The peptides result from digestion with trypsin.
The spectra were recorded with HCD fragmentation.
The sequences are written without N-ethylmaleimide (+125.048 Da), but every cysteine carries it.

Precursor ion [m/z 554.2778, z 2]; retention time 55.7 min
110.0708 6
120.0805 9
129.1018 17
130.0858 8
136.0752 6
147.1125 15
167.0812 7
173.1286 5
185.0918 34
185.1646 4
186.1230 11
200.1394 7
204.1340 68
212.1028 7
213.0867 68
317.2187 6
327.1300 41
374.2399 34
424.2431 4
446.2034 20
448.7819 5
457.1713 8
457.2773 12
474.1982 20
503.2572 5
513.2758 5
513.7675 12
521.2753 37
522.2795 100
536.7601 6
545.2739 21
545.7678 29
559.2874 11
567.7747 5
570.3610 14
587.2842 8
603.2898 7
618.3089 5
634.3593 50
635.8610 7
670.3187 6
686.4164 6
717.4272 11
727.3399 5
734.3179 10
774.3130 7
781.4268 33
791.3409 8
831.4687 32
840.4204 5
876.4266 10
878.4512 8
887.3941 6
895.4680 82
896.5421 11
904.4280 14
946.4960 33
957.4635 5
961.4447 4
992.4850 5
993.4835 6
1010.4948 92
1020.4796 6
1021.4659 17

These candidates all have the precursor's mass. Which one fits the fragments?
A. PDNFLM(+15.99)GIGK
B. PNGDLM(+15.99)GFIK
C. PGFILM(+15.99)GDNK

A, which is PDNFLM(+15.99)GIGK. Ion matches (b and y): 17 for A, 4 for B and 3 for C.

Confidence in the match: 99%
Ion assignments:
Imm-F	120.0805
y1-H2O	129.1018
y1-NH3	130.0858
y1	147.1125
a2	185.0918
y2-H2O	186.1230
y2	204.1340
b2	213.0867
y3	317.2187
b3	327.1300
y4	374.2399
a4	446.2034
b4-NH3	457.1713
y5-CH4SO	457.2773
b4	474.1982
y5	521.2753
precursor-CH4SO^2	522.2795
precursor-H2O^2	545.2739
precursor-NH3^2	545.7678
a5	559.2874
y6-CH4SO	570.3610
b5	587.2842
y6	634.3593
b6-CH4SO	670.3187
y7-CH4SO	717.4272
b7-CH4SO	727.3399
b6	734.3179
b7-NH3	774.3130
y7	781.4268
b7	791.3409
y8-CH4SO	831.4687
b8-CH4SO	840.4204
a8	876.4266
y8-NH3	878.4512
b8-NH3	887.3941
y8	895.4680
b8	904.4280
y9-CH4SO	946.4960
b9	961.4447
y9-H2O	992.4850
y9-H2O 13C	993.4835
y9	1010.4948